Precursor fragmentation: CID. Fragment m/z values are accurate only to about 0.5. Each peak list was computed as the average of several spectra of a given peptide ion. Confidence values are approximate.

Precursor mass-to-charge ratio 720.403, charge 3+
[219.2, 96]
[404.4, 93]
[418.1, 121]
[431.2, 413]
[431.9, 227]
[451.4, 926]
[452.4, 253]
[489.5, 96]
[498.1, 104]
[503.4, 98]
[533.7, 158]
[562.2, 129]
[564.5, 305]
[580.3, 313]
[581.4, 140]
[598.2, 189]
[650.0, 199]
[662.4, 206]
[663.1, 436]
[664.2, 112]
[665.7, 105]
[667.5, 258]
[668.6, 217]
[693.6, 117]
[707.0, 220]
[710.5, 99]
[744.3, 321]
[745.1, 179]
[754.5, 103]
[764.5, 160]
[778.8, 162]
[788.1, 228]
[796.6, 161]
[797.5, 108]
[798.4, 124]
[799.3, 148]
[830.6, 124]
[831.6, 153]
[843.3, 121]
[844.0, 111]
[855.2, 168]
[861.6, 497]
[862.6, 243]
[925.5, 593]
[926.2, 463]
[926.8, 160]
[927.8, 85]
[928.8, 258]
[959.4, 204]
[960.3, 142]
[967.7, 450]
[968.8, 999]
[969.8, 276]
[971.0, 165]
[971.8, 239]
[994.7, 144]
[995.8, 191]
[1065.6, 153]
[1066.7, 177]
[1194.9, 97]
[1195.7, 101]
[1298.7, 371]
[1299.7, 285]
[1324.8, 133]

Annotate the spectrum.
451.4: y1 | 564.5: y2 | 693.6: y3 | 861.6: y5 | 431.2: y5^2 | 404.4: b1 | 503.4: b2 | 1298.7: b9 | 650.0: b9^2 | 798.4: b12^2 | 855.2: b13^2 | 764.5: y4 or b4 | 452.4: y1 isotope | 862.6: y5 isotope | 1299.7: b9 isotope

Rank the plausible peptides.
(itraq8)-VVNFSFDGQPAELK(itraq8)
Reliability: 0.99